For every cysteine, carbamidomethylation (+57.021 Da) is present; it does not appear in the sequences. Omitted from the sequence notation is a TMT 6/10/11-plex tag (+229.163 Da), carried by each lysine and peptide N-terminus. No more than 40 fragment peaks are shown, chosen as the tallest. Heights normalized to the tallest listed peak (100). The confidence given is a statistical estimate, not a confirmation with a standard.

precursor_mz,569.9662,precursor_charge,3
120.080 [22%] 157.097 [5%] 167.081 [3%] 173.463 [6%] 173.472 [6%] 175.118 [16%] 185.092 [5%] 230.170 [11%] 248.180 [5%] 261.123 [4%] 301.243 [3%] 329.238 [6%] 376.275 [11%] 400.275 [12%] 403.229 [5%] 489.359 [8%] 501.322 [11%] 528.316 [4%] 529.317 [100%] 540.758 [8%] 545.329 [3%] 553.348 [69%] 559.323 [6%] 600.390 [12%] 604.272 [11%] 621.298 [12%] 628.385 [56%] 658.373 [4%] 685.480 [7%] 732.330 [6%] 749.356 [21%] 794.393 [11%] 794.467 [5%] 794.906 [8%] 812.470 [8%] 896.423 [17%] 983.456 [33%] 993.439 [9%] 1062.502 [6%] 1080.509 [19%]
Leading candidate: VAEVPSFQW[+31.9898]LDR (90%)
Chemical formula: C75[13C]4H119N18[15N]O23
Calculated monoisotopic mass: 1706.8831 Da
Error: -3.7 ppm
Intensity explained: 72%
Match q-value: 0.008
Protein match: Glucanase (CTHT_0050750, G0SD43)
Taxon: Chaetomium thermophilum
Precursor neutral mass: 1706.877 Da
Order not fixed by the main ion series: L10-D11
Assignments: 120.080 -> F immonium; 157.097 -> int. PS-28; 167.081 -> int. PS-18; 175.118 -> y1; 185.092 -> int. PS; 230.170 -> whole tag; 301.243 -> a1; 329.238 -> b1; 400.275 -> b2; 403.229 -> y3; 501.322 -> a3; 529.317 -> b3; 540.758 -> y8^2; 600.390 -> a4; 604.272 -> y4-17; 621.298 -> y4; 628.385 -> b4; 732.330 -> y5-17; 749.356 -> y5; 794.467 -> b6-18; 812.470 -> b6; 896.423 -> y6; 983.456 -> y7; 1062.502 -> y8-18; 1080.509 -> y8

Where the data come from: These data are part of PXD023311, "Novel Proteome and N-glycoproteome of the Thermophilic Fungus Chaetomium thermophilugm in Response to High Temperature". Organism: Thermochaetoides thermophila. Digestion enzyme: trypsin. Peptides were fragmented with HCD and the spectra were recorded on Q Exactive Plus.